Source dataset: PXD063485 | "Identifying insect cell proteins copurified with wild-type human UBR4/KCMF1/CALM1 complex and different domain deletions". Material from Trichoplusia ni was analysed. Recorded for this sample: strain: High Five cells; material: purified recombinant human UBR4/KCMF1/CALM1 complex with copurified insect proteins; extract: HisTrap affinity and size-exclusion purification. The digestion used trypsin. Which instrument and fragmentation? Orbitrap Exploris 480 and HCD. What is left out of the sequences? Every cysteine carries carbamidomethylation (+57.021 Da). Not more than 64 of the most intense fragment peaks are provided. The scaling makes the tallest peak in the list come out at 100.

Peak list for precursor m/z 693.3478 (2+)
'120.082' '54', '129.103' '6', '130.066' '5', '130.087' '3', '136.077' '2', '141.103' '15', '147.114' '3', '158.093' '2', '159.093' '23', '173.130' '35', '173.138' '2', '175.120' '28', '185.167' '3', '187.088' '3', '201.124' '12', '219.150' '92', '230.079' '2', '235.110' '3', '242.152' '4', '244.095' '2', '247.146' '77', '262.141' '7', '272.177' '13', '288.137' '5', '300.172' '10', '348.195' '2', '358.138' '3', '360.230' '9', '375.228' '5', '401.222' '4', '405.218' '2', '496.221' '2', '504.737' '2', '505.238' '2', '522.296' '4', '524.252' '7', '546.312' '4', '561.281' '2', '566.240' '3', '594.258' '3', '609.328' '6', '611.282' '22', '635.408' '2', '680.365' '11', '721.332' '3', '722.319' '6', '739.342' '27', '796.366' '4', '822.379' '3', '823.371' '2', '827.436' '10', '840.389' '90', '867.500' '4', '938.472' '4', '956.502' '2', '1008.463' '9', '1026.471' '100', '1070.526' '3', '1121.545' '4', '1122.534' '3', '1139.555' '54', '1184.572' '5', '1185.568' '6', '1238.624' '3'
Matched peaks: 120.082 is imm F | 158.093 is y1-NH3 | 159.093 is imm W | 175.120 is y1 | 219.150 is a2 | 235.110 is int SF | 247.146 is b2 | 272.177 is int IW-CO | 288.137 is int WT | 300.172 is int IW | 360.230 is b3 | 401.222 is int IWT | 504.737 is y8-H2O++ | 505.238 is y8-H2O++ isotope | 524.252 is y4 | 546.312 is b4 | 561.281 is y9-H2O++ | 594.258 is y5-NH3 | 611.282 is y5 | 721.332 is y6-H2O | 722.319 is y6-NH3 | 739.342 is y6 | 822.379 is y7-H2O | 823.371 is y7-NH3 | 840.389 is y7 | 1008.463 is y8-H2O | 1026.471 is y8 | 1121.545 is y9-H2O | 1122.534 is y9-NH3 | 1139.555 is y9 | 1238.624 is y10
Possible peptides: {"FVIWTQSSFDR": "very strong, 99%"}
Modified residues: none
Error: +2.5 ppm
Matched intensity: 78%
Bond coverage: 8 of 10
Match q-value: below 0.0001
From protein: 60S ribosomal protein L4 (LOC113508986, A0A7E5X5U8)
Taxon: Trichoplusia ni
Neutral mass: 1384.681 Da
Residues whose order the peaks leave open: S8-D10